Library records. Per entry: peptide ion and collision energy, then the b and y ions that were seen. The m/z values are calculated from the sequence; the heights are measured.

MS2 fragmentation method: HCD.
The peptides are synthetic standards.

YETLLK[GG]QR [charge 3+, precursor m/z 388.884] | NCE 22
175.1190 36 y1
273.1613 35 y3 2+
293.1132 70 b2
303.1775 85 y2
329.7034 48 y4 2+
386.2454 25 y5 2+
394.1609 27 b3
436.7693 72 y6 2+
501.2906 16 y7 2+
507.2449 18 b4
545.3154 100 y3
620.3290 13 b5
658.3995 80 y4
771.4835 13 y5

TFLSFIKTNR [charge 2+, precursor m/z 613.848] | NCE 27
249.1234 100 b2
362.2074 19 b3
389.7321 6 y6 2+
390.2096 19 y3
433.2481 38 y7 2+
449.2395 12 b4
489.7902 100 y8 2+
518.3045 44 y4
563.3244 25 y9 2+
596.3079 12 b5
631.3886 50 y5
778.4570 44 y6
865.4890 94 y7
978.5731 69 y8

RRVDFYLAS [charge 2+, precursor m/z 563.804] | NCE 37
106.0499 7 y1
177.0870 10 y2
264.1561 100 b4 2+
290.1711 1 y3
313.2095 2 b2
337.6903 22 b5 2+
419.2219 61 b6 2+
475.7640 42 b7 2+
511.2825 22 b8 2+
527.3049 12 b4
674.3733 5 b5
837.4366 10 b6
950.5207 3 b7

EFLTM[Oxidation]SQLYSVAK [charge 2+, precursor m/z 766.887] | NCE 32
147.1128 43 y1
218.1499 90 y2
277.1183 100 b2
317.2183 26 y3
390.2024 15 b3
404.2504 66 y4
567.3137 63 y5
572.2894 12 y10 2+
680.3978 37 y6
808.4564 18 y7
895.4883 78 y8
1042.5238 42 y9
1143.5714 43 y10
1256.6555 14 y11

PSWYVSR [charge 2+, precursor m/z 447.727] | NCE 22
175.1190 3 y1
185.0921 42 b2
262.1510 6 y2
355.6847 6 y5 2+
361.2194 16 y3
371.1714 9 b3
524.2827 46 y4
534.2347 4 b4
633.3031 2 b5
710.3621 100 y5
797.3940 88 y6

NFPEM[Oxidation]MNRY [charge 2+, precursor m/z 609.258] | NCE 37
182.0812 18 y1
262.1186 14 b2
338.1823 14 y2
359.1714 9 b3
452.2252 32 y3
478.7019 64 y7 2+
583.2657 73 y4
730.3011 82 y5
859.3437 91 y6
956.3964 100 y7

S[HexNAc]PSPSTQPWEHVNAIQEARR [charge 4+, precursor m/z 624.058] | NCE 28
175.1190 5 y1
398.5548 1 y10 3+
422.2434 3 y7 2+
479.2649 2 y8 2+
528.7991 2 y9 2+
535.9464 7 y13 3+
597.3286 8 y10 2+
641.3257 4 y16 3+
661.8499 5 y11 2+
673.6767 100 y17 3+
702.6874 35 y18 3+
735.0383 6 y19 3+
803.4158 56 y13 2+
843.4796 1 y7
867.4451 10 y14 2+
917.9690 11 y15 2+
961.4850 12 y16 2+
1010.0114 46 y17 2+
1053.5273 26 y18 2+

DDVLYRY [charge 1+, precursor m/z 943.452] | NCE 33
231.0612 6 b2
330.1296 56 b3
338.1823 9 y2
443.2137 23 b4
501.2456 7 y3
713.3981 100 y5
762.3781 15 b6
828.4250 47 y6

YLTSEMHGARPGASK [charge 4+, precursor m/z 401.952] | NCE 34
147.1128 15 y1
234.1448 11 y2
277.1547 9 b2
294.1631 7 y9 3+
305.1819 2 y3
337.8433 5 y10 3+
362.2034 2 y4
372.2116 22 y8 2+
409.8681 12 y12 3+
440.7410 100 y9 2+
443.5507 4 y13 3+
459.2562 18 y5
506.2613 32 y10 2+
570.7826 18 y11 2+
614.2986 46 y12 2+
664.8224 17 y13 2+
686.3944 11 y7
743.4158 93 y8
880.4748 26 y9
1011.5153 7 y10